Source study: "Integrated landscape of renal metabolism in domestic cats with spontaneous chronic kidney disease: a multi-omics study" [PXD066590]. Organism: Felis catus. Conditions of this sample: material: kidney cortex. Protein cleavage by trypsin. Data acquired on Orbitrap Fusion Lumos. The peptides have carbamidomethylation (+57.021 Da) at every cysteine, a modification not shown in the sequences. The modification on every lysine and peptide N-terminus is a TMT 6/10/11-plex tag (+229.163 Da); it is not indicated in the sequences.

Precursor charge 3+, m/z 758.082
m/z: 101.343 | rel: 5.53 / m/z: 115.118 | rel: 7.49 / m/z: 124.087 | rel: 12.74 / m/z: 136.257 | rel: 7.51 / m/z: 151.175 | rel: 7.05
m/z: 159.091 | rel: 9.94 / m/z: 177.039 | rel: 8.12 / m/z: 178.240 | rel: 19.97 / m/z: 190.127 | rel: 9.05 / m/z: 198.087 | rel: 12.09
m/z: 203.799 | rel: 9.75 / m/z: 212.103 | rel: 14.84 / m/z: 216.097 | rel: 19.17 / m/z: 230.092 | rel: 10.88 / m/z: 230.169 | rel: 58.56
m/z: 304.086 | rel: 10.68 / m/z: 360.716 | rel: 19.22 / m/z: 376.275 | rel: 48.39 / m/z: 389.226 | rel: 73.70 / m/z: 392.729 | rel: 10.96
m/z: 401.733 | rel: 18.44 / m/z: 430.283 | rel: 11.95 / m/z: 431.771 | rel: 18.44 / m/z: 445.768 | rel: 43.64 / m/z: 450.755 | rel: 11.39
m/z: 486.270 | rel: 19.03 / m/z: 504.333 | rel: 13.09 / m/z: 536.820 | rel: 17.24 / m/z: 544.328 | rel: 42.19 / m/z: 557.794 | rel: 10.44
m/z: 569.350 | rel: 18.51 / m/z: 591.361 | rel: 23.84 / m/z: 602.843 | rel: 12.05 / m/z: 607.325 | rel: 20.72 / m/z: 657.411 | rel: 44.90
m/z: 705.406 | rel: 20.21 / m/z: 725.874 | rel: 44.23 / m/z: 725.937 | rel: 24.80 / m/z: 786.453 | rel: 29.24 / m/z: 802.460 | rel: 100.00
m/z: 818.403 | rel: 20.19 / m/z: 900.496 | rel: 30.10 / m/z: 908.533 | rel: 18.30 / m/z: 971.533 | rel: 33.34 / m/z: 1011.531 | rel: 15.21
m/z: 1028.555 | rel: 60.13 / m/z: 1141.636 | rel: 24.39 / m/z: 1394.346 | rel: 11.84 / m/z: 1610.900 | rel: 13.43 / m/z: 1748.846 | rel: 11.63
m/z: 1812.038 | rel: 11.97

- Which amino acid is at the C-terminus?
  K, lysine.

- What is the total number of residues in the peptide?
  Residue count: 17.

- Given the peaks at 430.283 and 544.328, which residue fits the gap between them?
  The gap amounts to 114.045; the matching residue is asparagine (N) at residue mass 114.043.

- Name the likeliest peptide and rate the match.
  SLNLENAGINTNPNSQK
Estimated probability: 99%

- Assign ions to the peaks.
  376.275 [y1], 504.333 [y2], 591.361 [y3], 705.406 [y4], 802.460 [y5], 401.733 [y5++], 430.283 [b2], 544.328 [b3], 657.411 [b4], 786.453 [b5], 900.496 [b6], 971.533 [b7], 1028.555 [b8], 1141.636 [b9], 392.729 [y5-H2O++], 1011.531 [b8-NH3], 198.087 [int NT-H2O], 212.103 [int NP], 216.097 [int NT], 230.169 [cleaved tag]

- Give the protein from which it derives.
  thioredoxin-disulfide reductase (NADPH) (TXNRD2, A0ABI7ZIH2), residues 326 to 342.